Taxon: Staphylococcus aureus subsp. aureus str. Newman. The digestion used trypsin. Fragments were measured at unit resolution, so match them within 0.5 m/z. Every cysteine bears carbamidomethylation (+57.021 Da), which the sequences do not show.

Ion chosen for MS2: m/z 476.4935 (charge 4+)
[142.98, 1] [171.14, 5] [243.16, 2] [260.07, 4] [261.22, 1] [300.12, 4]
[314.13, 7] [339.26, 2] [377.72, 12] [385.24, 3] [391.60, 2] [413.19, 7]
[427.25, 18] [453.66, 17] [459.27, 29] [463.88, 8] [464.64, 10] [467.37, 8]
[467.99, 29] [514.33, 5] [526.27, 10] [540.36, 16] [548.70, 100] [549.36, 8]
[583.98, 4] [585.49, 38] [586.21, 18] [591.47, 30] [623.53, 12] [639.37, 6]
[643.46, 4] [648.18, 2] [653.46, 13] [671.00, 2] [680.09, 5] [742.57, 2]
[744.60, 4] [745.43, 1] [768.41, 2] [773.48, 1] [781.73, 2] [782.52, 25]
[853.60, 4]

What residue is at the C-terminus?
Residue: arginine (R).

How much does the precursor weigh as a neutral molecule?
Using (m/z − 1.00728) × 4, the mass is 1901.945 Da.

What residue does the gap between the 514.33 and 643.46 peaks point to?
With a residue mass of 129.04, glutamate (E) matches the gap of 129.13.

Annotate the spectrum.
- y4, 514.33
- y5 +E, 643.46
- y8^3 +K(+8)HV, 339.26
- y9^3 +D, 377.72
- y10^2 +D, 623.53
- y11^2 +I, 680.09
- y11^3, 453.66
- y12^2 +E, 744.60
- y14^3 +GV, 548.70
- y15^3 +Q, 591.47
- b2 +MQ, 260.07
- y15-H2O^3, 585.49
- b2-NH3, 243.16
- b3-NH3, 300.12

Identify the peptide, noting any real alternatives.
  MQGVEIDDK(+8)HVEVMVR(+10) [99%]

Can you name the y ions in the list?
y4, y5, y8, y9, y10, y11, y12, y14 and y15.

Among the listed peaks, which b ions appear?
b2.